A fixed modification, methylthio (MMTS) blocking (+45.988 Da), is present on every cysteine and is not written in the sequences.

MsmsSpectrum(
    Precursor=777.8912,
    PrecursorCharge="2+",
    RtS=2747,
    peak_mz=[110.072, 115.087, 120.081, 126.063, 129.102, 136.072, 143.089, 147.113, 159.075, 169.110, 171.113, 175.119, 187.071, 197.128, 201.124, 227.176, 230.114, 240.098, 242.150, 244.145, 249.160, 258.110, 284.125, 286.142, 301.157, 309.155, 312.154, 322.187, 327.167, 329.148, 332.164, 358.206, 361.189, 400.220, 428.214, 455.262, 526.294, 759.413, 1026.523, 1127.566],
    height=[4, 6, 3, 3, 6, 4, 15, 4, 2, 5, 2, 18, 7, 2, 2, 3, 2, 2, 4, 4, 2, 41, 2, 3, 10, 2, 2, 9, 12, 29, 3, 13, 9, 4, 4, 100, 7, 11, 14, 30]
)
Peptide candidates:
1) AADAVTGNDITAPPNK	99%
PTMs: none | Elemental formula: C65H107N19O25 | Precursor error: -0.5 ppm | Bond coverage: 8 of 15 | Observed mass: 1553.768 Da | Residues whose order the peaks leave open: A1-D3, G7-T11, P14-N15
Identified fragments: a2 115.087; y1-H2O 129.102; y1 147.113; int(TG) 159.075; int(AV) 171.113; int(AD) 187.071; int(VT) 201.124; a3 230.114; b3-H2O 240.098; b3 258.110; int(DAV) 286.142; int(PPN) 309.155; b4 329.148; y3 358.206; a5 400.220; b5 428.214; y4 455.262; y5 526.294; y10 1026.523; y11 1127.566

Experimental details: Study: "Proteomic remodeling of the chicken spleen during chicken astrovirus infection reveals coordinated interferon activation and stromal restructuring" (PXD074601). In terms of species, the sample is from Gallus gallus. Sample conditions: strain: specific-pathogen-free White Leghorn; material: spleen; time: 4 days post-infection. The digestion used trypsin. Analysis was carried out on Q Exactive.